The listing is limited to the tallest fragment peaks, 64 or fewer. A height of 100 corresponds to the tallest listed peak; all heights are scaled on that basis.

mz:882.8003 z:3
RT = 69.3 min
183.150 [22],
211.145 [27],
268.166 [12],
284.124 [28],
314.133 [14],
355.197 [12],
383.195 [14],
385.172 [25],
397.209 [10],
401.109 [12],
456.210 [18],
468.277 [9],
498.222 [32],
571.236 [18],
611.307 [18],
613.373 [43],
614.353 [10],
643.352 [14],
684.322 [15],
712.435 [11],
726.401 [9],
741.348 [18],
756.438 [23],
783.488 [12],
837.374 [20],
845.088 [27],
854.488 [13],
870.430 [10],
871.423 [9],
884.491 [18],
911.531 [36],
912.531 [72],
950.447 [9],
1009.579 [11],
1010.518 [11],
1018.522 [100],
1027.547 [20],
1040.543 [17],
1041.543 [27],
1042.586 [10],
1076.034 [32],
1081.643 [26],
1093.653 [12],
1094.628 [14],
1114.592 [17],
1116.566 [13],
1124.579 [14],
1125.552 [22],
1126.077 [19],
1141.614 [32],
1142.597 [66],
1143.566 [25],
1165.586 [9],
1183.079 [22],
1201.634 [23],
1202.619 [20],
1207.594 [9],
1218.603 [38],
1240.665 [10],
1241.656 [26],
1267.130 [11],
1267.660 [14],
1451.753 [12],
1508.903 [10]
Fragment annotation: none
Leading candidate: no confident match

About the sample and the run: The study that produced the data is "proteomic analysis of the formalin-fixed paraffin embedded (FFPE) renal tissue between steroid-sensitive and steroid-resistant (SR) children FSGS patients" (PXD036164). Sample source (organism): Homo sapiens. Recorded for this sample: material: kidney biopsy, formalin-fixed paraffin-embedded; clinical group: focal segmental glomerulosclerosis (children). For digestion, trypsin was used. The instrument was Q Exactive HF, and the fragmentation method was HCD.